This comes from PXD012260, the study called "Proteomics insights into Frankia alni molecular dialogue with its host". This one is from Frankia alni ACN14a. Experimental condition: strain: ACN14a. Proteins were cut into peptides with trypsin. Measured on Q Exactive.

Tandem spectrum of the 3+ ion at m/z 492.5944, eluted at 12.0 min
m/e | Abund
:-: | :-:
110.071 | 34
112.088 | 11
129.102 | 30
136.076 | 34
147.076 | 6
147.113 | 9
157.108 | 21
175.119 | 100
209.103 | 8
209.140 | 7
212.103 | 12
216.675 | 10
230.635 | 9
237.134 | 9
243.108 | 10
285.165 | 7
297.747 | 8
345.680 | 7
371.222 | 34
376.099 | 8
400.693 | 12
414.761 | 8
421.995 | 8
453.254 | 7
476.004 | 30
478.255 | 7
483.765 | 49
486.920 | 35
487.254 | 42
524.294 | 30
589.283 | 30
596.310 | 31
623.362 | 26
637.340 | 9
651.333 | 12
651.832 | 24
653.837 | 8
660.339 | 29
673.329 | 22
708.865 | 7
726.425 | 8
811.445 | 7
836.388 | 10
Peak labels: y1 +R (175.119); y3 2+ +RE (230.635); y5 2+ +TE (345.680); y10 2+ (596.310); y11 2+ +Q (660.339); b2 +RQ (285.165); b4 +PA (453.254); b5 +A (524.294); b6 +V (623.362); b11 2+ (651.333); y1-H2O (157.108); y5-NH3 (673.329); y6-NH3 (836.388); parent-NH3 3+ (486.920); immonium R-NH3 (112.088); immonium Y (136.076); parent-NH3 3+ isotope (487.254)
Best hit: RQPAAVYTERER - very high
Calculated mass: 1474.7641 Da
Error: -1.8 ppm
Explained intensity: 53%
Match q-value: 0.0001
Species: Frankia alni
Observed mass: 1474.761 Da
Order not shown by the fragments: P3-A4, T8-E9, R10-E11